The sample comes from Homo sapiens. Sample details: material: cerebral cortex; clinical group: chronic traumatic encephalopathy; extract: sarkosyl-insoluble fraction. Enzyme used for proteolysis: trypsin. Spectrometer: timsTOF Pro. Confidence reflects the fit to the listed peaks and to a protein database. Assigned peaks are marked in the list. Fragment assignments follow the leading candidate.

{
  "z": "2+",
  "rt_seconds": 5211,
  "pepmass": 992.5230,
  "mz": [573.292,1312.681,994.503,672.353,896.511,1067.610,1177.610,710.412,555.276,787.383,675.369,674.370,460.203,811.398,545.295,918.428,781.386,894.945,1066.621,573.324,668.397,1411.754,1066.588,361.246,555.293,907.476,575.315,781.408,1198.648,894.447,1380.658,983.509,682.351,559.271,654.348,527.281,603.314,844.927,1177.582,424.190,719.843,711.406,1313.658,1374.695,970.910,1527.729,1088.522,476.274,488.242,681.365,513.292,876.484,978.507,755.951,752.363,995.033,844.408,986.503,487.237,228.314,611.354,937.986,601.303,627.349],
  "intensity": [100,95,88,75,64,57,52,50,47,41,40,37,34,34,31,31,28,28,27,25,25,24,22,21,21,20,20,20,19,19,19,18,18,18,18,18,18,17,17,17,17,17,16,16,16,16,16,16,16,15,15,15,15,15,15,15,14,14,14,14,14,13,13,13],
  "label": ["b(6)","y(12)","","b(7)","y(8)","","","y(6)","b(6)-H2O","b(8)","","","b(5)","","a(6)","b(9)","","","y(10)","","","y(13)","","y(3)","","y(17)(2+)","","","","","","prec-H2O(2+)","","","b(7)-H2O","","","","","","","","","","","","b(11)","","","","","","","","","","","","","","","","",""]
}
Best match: VASSDLVN[Deamidated]MGISVVSYTLK
Confidence: 80%
Also possible: none in contention
Neutral mass: 1983.031 Da